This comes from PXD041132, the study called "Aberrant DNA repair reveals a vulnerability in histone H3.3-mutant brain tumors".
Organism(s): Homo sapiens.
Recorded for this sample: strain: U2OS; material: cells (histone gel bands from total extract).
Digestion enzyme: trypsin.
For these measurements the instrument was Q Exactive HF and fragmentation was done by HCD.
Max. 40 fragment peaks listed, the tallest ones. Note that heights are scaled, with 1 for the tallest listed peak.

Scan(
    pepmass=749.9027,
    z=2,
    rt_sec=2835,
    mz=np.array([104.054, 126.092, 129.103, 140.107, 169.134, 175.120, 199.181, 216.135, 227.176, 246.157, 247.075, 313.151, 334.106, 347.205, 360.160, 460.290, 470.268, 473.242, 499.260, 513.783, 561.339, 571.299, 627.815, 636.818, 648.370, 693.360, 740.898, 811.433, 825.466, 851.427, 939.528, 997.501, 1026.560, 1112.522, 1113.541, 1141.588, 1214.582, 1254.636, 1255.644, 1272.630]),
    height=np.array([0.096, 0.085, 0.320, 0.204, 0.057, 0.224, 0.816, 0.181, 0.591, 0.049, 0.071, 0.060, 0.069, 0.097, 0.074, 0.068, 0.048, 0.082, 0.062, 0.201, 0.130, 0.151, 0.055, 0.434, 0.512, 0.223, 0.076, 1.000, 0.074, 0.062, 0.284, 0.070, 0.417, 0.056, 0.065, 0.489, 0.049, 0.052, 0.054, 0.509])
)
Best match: LLMDSKYSTLTAR [99%]
Precursor error: +3.2 ppm; Intensity explained: 85%; Bond coverage: 12 of 12; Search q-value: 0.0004; Species: Homo sapiens; Observed mass: 1497.791 Da; Residues the ladder does not order: none
Matched peaks:
m/z 811.433: y7
m/z 199.181: a2
m/z 227.176: b2
m/z 648.370: y6
m/z 1272.630: y11
m/z 1141.588: y10
m/z 636.818: y11(2+)
m/z 1026.560: y9
m/z 939.528: y8
m/z 175.120: y1
m/z 693.360: y12(2+)
m/z 513.783: y9(2+)
m/z 216.135: int SK
m/z 571.299: y10(2+)
m/z 561.339: y5
m/z 347.205: y3
m/z 104.054: imm(M)
m/z 473.242: b4
m/z 740.898: precursor-H2O(2+)
m/z 360.160: int LMD
m/z 247.075: int MD
m/z 334.106: int MDS
m/z 460.290: y4
m/z 627.815: y11-H2O(2+)
m/z 246.157: y2
m/z 470.268: y8(2+)